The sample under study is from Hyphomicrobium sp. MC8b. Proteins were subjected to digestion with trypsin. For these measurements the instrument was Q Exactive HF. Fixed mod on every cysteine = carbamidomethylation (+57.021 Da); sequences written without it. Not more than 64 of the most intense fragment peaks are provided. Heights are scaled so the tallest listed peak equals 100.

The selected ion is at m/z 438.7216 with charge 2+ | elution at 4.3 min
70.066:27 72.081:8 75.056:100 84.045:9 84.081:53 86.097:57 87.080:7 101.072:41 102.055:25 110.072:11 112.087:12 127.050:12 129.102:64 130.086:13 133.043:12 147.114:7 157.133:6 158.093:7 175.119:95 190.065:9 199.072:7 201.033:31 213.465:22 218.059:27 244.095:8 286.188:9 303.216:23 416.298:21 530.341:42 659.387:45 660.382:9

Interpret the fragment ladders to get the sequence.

The precursor ion (m/z 438.7216, charge 2+) has a neutral mass of 875.429 Da.

y series, C-terminal end first, starting from the mass of water plus a proton (19.018):
y1 175.119: +156.101 = R
y2 303.216: +128.097 = K
y3 416.298: +113.082 = L/I
y4 530.341: +114.043 = N
y5 659.387: +129.046 = E
Remainder from the last y ion to MH+: 217.05 = possibly C(+57.02) + G

What the steps support is {217.05}ENLKR; they leave the rest open. L stands for leucine or isoleucine, which have the same mass.

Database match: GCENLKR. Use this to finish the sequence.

217.05 Da is GC(cam), whose residues add up to 217.052.
The whole peptide comes to 875.428 Da, against 875.429 measured.

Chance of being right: 99%
What each peak is: 175.119 = y(1); 86.097 = immonium L/I; 84.081 = immonium K-NH3; 659.387 = y(5); 530.341 = y(4); 218.059 = b(2); 102.055 = immonium E; 303.216 = y(2); 416.298 = y(3); 112.087 = immonium R-NH3; 133.043 = immonium C(cam); 190.065 = a(2); 286.188 = y(2)-NH3; 84.045 = immonium E-H2O; 244.095 = internal-EN; 158.093 = y(1)-NH3